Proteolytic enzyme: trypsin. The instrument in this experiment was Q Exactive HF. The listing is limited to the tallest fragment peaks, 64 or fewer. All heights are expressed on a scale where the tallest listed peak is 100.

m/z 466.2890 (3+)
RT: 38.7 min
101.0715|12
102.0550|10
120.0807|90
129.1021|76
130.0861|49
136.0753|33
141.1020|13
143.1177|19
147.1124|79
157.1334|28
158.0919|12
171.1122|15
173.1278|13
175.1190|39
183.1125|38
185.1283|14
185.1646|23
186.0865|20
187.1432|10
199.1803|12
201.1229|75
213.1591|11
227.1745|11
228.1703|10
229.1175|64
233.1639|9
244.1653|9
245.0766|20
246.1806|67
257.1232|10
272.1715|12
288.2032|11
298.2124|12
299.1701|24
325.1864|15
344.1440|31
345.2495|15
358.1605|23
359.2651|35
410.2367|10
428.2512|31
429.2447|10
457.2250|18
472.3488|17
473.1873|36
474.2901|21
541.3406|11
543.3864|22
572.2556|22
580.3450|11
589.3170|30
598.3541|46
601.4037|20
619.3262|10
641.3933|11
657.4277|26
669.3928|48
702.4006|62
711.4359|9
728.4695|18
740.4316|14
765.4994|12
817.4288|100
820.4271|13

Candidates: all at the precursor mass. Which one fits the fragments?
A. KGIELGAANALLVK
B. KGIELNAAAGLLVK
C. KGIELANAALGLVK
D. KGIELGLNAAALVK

KGIELGAANALLVK, labeled A.

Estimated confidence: 99%
Peak assignments: y1 (147.1124) | y2 (246.1806) | y3 (359.2651) | y4 (472.3488) | y5 (543.3864) | y6 (657.4277) | y7 (728.4695) | b4 (428.2512) | b5 (541.3406) | b6 (598.3541) | b7 (669.3928) | b8 (740.4316) | y1-H2O (129.1021) | y1-NH3 (130.0861) | y2-H2O (228.1703) | y7-NH3 (711.4359) | b3-H2O(2+) (141.1020) | b4-H2O (410.2367) | b6-H2O (580.3450) | a7 (641.3933) | internal-AAN (257.1232) | internal-ALL (298.2124) | internal-NAL (299.1701) | immonium E (102.0550)